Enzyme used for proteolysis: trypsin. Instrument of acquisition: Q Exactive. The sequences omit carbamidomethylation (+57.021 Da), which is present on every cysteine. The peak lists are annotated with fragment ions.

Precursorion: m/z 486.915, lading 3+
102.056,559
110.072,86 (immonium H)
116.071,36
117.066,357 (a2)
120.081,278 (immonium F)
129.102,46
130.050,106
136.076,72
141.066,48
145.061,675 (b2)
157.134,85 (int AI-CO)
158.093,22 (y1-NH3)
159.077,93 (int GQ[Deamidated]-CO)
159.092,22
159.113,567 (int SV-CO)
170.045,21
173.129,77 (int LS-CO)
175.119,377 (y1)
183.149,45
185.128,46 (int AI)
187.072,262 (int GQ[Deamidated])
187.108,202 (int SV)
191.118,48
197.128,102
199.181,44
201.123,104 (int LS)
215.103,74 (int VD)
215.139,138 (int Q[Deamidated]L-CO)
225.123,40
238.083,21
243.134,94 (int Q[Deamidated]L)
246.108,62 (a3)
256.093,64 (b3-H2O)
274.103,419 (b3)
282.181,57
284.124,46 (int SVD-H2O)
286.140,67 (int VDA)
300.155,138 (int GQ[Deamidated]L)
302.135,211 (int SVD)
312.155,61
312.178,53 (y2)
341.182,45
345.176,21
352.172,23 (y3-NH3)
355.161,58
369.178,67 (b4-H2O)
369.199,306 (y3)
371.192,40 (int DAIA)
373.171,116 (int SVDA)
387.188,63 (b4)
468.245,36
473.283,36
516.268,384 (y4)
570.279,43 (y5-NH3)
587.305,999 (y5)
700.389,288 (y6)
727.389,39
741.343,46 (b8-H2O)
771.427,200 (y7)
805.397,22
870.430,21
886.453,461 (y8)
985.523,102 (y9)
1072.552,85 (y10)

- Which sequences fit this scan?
  SGQ[Deamidated]LSVDAIAFGHR
Probability correct: 99%
Other contenders: none found

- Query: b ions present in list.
  b2, b3 and b4.

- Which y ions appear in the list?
  y1, y2, y3, y4, y5, y6, y7, y8, y9 and y10.

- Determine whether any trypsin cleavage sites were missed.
  The peptide contains none.